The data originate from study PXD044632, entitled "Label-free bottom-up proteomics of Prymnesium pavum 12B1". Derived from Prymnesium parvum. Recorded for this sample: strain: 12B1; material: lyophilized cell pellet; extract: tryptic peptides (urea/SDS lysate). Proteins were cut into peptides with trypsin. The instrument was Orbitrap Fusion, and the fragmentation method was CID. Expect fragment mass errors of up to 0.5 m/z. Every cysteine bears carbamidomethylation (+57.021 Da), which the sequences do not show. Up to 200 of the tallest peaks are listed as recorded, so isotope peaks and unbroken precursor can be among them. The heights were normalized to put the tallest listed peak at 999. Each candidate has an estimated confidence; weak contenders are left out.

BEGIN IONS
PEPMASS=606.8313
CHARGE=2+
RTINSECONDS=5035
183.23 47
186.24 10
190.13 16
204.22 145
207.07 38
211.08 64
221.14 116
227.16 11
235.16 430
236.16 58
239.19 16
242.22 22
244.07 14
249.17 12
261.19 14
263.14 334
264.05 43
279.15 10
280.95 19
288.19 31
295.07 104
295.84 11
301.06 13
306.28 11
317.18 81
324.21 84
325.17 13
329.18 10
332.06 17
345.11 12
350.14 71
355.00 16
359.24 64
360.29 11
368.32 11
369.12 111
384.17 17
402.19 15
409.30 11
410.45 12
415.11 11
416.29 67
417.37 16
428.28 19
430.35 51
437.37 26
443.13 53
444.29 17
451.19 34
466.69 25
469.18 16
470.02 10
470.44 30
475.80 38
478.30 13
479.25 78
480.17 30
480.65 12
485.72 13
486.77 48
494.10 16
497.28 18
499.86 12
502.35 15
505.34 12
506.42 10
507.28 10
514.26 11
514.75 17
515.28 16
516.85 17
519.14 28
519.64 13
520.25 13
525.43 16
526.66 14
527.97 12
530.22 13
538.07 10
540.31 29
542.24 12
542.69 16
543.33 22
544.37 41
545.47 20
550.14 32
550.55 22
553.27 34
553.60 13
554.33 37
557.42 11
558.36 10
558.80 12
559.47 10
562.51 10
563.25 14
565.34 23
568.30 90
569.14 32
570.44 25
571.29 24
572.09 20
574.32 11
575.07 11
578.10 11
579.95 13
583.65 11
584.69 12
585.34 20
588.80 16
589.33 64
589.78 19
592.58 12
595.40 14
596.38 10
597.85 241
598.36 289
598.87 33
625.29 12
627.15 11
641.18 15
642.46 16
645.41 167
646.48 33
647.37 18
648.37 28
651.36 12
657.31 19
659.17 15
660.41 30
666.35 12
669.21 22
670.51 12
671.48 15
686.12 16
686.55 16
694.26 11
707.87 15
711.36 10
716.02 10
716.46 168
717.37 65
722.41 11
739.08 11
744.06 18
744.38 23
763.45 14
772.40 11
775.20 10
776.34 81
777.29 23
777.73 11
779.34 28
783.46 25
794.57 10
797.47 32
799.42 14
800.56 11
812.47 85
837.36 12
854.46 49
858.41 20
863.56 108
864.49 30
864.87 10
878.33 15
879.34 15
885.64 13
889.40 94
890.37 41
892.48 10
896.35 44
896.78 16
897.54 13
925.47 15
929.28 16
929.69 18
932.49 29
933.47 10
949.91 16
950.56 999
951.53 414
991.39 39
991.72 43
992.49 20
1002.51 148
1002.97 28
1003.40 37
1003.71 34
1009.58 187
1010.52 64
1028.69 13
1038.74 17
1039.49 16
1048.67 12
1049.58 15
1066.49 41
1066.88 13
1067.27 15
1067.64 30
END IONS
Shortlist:
1. YVSFATQVLGK [confident]
Molecular formula: C57H89N13O16 | Calculated mass: 1211.6550 Da | Error: -5.7 ppm | Matched intensity: 49% | Bonds covered: 9 of 10 | Observed mass: 1211.648 Da | Stretches of unproven order: Y1-V2
Interpreted peaks: 204.22: y2+ | 317.18: y3+ | 416.29: y4+ | 544.37: y5+ | 645.41: y6+ | 716.46: y7+ | 863.56: y8+ | 950.56: y9+ | 263.14: b2+ | 350.14: b3+ | 568.30: b5+ | 797.47: b7+ | 1009.58: b9+ | 1066.49: b10+ | 932.49: y9-H2O+ | 479.25: b4-H2O+ | 779.34: b7-H2O+ | 235.16: a2+ | 540.31: a5+ | 597.85: p-H2O++ | 417.37: y4+ 13C | 480.17: b4-H2O+ 13C | 569.14: b5+ 13C | 646.48: y6+ 13C | 717.37: y7+ 13C | 864.49: y8+ 13C | 933.47: y9-H2O+ 13C | 951.53: y9+ 13C | 1010.52: b9+ 13C